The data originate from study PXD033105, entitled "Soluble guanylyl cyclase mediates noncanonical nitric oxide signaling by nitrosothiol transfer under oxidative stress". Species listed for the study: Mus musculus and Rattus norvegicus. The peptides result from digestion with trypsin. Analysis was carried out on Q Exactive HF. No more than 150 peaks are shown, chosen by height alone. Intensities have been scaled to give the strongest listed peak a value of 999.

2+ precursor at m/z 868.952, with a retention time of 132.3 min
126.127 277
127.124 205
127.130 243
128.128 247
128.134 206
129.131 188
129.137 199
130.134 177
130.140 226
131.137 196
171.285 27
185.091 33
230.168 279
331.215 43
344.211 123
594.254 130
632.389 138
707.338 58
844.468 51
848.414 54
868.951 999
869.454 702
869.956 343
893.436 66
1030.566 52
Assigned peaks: 126.127: reporter, 127.124: reporter, 127.130: reporter, 128.128: reporter, 128.134: reporter, 129.131: reporter, 129.137: reporter, 130.134: reporter, 130.140: reporter, 131.137: reporter, 185.091: internal SP, 230.168: intact tag, 344.211: b1, 594.254: b3, 632.389: y5, 707.338: b4, 844.468: y7, 868.951: precursor 2+, 869.454: precursor 2+ iso1, 869.956: precursor 2+ iso2, 893.436: b6, 1030.566: y9
Putative IDs:
* [TMT6plex]-NC[Methylthio]TIVSPDAGGAK[TMT6plex]	0.90
Modifications: a TMT 6/10/11-plex tag on the N-terminus, methylthio (MMTS) blocking on C2 and a TMT 6/10/11-plex tag on K13
Chemical formula: C67[13C]8H127N17[15N]2O23S2
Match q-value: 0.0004
Residues the ladder does not order: C2-T3, V5-S6, P7-D8, A9-K13